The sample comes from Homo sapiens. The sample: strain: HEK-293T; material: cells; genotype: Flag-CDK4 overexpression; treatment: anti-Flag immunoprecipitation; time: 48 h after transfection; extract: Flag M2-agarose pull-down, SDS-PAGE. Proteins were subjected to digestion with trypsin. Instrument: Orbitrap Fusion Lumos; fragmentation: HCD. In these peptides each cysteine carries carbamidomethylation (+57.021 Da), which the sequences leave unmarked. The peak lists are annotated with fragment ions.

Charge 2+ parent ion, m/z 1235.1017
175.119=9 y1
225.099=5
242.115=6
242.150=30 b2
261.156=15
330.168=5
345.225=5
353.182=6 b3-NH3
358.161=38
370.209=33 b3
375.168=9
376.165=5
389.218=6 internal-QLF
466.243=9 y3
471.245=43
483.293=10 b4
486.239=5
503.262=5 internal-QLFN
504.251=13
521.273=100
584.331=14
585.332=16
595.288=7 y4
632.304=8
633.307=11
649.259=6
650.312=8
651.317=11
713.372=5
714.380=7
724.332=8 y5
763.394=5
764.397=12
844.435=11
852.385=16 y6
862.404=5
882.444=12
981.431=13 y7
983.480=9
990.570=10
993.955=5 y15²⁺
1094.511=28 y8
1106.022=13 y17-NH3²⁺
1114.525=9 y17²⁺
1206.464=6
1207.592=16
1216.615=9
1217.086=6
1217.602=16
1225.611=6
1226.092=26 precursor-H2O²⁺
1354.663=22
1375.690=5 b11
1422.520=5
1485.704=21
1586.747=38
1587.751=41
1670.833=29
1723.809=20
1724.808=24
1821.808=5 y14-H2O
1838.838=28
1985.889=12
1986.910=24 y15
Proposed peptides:
1) LQQLFNHTM(+15.99)FVLEQEEYQR [near certain, 99%]
Modified residues: oxidation on M9
Calculated monoisotopic mass: 2468.1794 Da
Precursor mass error: +3.8 ppm
Intensity explained: 28%
Backbone bonds with an ion: 10 of 18
Source protein: Myosin-14 (MYH14, Q7Z406)
Position in protein: 502-520
Taxon: Homo sapiens
Precursor neutral mass: 2468.189 Da
Stretches of unproven order: L1-Q2, F5-V11, Y17-Q18